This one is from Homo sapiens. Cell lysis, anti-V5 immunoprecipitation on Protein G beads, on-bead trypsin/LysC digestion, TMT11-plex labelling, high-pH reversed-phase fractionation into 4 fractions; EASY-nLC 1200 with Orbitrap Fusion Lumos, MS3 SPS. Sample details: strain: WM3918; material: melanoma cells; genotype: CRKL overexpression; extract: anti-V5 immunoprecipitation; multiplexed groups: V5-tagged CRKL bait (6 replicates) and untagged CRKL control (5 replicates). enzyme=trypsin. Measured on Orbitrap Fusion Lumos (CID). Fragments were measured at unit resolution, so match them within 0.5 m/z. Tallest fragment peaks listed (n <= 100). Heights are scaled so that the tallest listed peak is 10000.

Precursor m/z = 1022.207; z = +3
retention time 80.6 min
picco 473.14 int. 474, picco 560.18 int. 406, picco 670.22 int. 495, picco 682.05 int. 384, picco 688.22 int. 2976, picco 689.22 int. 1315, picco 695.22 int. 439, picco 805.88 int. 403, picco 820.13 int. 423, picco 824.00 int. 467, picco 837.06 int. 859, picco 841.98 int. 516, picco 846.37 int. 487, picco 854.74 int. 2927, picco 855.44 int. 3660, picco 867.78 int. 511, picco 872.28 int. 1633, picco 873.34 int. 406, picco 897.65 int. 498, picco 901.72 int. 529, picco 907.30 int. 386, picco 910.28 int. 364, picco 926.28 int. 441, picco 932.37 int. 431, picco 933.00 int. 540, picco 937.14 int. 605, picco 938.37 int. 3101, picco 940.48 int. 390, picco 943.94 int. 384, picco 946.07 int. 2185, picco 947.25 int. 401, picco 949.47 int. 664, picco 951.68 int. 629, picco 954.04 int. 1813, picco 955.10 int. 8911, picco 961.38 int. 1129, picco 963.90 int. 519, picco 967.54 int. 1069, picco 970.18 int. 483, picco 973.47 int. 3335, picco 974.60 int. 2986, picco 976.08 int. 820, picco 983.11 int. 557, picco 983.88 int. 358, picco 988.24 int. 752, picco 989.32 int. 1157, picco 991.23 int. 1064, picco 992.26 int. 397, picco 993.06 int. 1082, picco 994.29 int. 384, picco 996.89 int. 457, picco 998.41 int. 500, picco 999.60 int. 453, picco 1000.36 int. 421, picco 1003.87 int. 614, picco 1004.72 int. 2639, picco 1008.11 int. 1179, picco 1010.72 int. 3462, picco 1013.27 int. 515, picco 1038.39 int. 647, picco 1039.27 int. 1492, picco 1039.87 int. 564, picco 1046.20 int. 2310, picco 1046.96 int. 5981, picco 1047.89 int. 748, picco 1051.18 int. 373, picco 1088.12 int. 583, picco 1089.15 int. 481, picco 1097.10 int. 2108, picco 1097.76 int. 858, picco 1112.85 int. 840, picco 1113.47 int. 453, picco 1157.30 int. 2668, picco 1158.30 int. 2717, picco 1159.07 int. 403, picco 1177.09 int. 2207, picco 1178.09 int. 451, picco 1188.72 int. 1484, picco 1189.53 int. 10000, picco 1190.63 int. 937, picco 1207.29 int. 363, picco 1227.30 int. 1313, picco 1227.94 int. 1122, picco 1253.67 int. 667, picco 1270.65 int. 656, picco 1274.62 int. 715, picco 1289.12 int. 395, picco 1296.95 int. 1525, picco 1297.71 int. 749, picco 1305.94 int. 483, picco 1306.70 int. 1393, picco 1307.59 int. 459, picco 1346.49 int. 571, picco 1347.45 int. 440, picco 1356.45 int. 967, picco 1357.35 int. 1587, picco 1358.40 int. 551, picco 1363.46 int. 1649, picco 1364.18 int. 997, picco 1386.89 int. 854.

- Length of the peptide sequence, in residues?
  It has 26 residues.

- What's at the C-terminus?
  Phenylalanine (F).

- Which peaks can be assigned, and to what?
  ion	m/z
y9	988.24
y11 +GI	1158.30
y13 +PT	1356.45
y18²⁺	1046.96
y19²⁺ +T	1097.10
y21²⁺ +PS	1189.53
b3 +[+229.1629]-GSV	473.14
b4 +S	560.18
b5 +Q	688.22
b7 +PS	872.28
b8 +T	973.47
b10 +PS	1157.30
b13²⁺ +PPK[+229.1629]	855.44
b15²⁺ +PT	954.04
b17²⁺ +GI	1039.27
b18²⁺ +F	1112.85
b19²⁺ +Q	1177.09
b20²⁺ +T	1227.30
b21²⁺ +S	1270.65
b22²⁺ +A	1306.70
b23²⁺ +N	1363.46
y23²⁺ or b22-H2O²⁺	1296.95
b5 isotope	689.22
b7 isotope	873.34

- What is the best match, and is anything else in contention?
  [+229.1629]-GSVSQPSTPSPPK[+229.1629]PTGIFQTSANSSF
Est. probability: 99%
Could also be: none close

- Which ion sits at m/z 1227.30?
  That's b20²⁺ at m/z 1227.30, in other words the first 20 residues (GSVSQPSTPSPPKPTGIFQT), charge 2+.

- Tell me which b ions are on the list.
  b3, b4, b5, b7, b8, b10, b13, b15, b17, b18, b19, b20, b21, b22 and b23.

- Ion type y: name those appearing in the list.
  y9, y11, y13, y18, y19 and y21.